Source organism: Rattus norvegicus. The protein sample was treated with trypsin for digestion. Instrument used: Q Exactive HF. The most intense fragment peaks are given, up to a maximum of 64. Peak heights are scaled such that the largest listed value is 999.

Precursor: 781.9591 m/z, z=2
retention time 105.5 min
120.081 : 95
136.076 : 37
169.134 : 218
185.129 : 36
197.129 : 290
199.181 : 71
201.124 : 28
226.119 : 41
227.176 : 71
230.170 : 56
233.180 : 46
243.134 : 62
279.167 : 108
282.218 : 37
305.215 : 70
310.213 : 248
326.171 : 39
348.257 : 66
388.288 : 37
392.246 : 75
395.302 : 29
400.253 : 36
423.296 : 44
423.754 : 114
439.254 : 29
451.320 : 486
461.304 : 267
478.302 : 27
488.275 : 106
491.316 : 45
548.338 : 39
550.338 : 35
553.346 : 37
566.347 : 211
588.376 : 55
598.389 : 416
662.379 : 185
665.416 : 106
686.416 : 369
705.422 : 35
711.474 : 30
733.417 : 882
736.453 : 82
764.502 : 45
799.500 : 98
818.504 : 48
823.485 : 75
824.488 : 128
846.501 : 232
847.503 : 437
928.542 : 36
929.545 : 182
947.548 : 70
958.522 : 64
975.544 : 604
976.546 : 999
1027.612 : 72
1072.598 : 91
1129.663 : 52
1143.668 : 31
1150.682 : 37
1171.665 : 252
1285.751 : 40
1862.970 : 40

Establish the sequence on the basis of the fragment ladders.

In neutral form, the 2+ precursor at m/z 781.9591 has a mass of 1561.904 Da.

b fragments, read from the N-terminus, starting with one proton (1.007):
b1 392.246: +391.239 = S with the terminal +304.21
b2 491.316: +99.070 = V
b3 548.338: +57.022 = G
b4 662.379: +114.041 = N
b5 733.417: +71.038 = A
b6 846.501: +113.084 = L/I
b7 975.544: +129.043 = E
b8 1072.598: +97.054 = P
b9 1171.665: +99.067 = V
Delta (MH+ - H2O - last b): 373.24 = an unassigned stretch

Sequence with mass gaps: [+304.2071]-SVGNALEPV(373.24 Da). L is written for L/I.

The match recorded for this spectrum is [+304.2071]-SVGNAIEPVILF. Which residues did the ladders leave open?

The gap of 373.24 is ILF, calculated 373.237.
Calculated mass 1561.904 Da; observed 1561.904 Da.

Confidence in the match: 99%
Peaks accounted for: 120.08 Imm-F; 279.17 y2; 305.22 whole tag; 310.21 int PVI; 326.17 int EPV; 392.25 b1; 423.30 int PVIL; 439.25 int IEPV; 491.32 b2; 548.34 b3; 588.38 y5; 662.38 b4; 705.42 a5; 733.42 b5; 818.50 a6; 846.50 b6; 947.55 a7; 958.52 b7-NH3; 975.54 b7; 1072.60 b8; 1143.67 a9; 1171.67 b9